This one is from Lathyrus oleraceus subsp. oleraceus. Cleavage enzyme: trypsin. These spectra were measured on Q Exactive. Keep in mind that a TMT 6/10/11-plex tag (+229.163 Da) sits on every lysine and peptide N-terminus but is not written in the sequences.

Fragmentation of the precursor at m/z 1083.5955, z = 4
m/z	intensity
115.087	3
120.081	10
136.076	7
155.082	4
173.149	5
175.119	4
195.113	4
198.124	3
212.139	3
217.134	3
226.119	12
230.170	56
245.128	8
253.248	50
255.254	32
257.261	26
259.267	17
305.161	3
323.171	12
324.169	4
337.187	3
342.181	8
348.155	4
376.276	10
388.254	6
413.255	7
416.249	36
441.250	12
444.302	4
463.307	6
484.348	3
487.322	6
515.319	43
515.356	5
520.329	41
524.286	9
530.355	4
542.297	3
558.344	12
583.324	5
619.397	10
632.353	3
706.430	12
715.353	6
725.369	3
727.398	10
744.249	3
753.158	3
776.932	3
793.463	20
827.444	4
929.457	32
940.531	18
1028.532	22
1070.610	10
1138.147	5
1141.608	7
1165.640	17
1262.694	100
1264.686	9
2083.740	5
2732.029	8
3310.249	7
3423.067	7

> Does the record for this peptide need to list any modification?
Nope.

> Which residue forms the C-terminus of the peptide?
K, lysine.

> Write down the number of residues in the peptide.
The peptide is 33 residues long.

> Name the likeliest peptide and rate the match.
WVPDSDVIVGLLEEKYPEPPFVTPPQFSSVGSK
Reliability: 99%

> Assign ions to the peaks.
imm(F) = 120.081 | imm(Y) = 136.076 | int(PP) = 195.113 | int(PQ-CO) = 198.124 | int(PF-CO) = 217.134 | int(PQ) = 226.119 | tag ion = 230.170 | int(PF) = 245.128 | int(PPQ) = 323.171 | int(PPF) = 342.181 | y1 = 376.276 | a1 = 388.254 | b1 = 416.249 | int(PPFV) = 441.250 | y2 = 463.307 | a2 = 487.322 | b2 = 515.319 | y3 = 520.329 | int(PPFVT) = 542.297 | y9(2+) = 583.324 | y4 = 619.397 | y5 = 706.430 | b4 = 727.398 | y6 = 793.463 | b6 = 929.457 | y7 = 940.531 | b7 = 1028.532 | b8 = 1141.608 | y9 = 1165.640 | y10 = 1262.694 | b18(2+) = 1264.686

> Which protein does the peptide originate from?
Glutathione S-transferase dhar2 (KIW84_066386, A0A9D5ADR7, Pisum sativum), residues 91 to 123.

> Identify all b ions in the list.
b1, b2, b4, b6, b7, b8 and b18.

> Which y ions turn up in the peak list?
y1, y2, y3, y4, y5, y6, y7, y9 and y10.